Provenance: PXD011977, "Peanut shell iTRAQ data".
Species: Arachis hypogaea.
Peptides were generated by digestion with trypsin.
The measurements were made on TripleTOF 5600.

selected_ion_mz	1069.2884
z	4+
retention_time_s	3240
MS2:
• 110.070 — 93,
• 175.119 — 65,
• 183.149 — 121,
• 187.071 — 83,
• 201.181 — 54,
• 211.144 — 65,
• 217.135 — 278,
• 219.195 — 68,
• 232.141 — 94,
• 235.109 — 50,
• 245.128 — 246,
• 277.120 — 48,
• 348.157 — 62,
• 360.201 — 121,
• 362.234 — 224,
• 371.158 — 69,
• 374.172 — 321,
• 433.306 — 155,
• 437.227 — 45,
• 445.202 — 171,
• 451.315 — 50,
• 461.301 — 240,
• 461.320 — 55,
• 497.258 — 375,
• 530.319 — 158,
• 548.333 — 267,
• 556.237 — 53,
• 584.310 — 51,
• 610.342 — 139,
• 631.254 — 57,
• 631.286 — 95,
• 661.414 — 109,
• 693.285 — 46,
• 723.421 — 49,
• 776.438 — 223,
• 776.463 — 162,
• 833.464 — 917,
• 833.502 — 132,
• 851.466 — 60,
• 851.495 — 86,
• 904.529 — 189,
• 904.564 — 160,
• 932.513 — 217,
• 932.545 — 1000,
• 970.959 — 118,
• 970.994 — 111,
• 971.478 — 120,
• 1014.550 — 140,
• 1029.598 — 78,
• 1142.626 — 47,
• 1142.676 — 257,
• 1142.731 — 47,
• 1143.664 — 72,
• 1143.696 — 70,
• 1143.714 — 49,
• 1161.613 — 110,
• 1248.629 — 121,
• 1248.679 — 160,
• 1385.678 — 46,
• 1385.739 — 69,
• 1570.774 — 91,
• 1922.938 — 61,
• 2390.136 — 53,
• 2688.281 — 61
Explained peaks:
- y1, 175.12
- y2, 232.14
- y3, 360.20
- y4, 497.26
- y5, 610.34
- y6, 723.42
- y7, 851.50
- y8, 1014.55
- y9, 1161.61
- y10, 1248.63
- y13, 1570.77
- y17²⁺, 970.96
- y24, 2688.28
- b1, 362.23
- b2, 461.30
- b3, 548.33
- b4, 661.41
- b5, 776.44
- b6, 833.46
- b7, 932.55
- b8, 1029.60
- b9, 1142.68
- y17-H2O, 1922.94
- b3-H2O, 530.32
- a2, 433.31
- int PL-CO, 183.15
- int GE, 187.07
- int PL, 211.14
- int PF-CO, 217.14
- int SF, 235.11
- int PF, 245.13
- int FE, 277.12
- int FEA, 348.16
- int PGTN[Deamidated], 371.16
- int PFE, 374.17
- int PGTN[Deamidated]GQ, 556.24
- int PLPFE, 584.31
- imm H, 110.07
Top hit: [iTRAQ8plex]-GVSIDGVPLPFEAGEIDFGEPGTN[Deamidated]GQHSFYQLIHQGR
Posterior probability: 65%
Close rivals: [iTRAQ8plex]-GVSIDGVPLPFEAGEIDFGEPGTNGQHSFYQLIHQGR with an M+1 precursor - 20%
The extra dalton could be deamidation or an isotope peak.
Observed mass: 4273.124 Da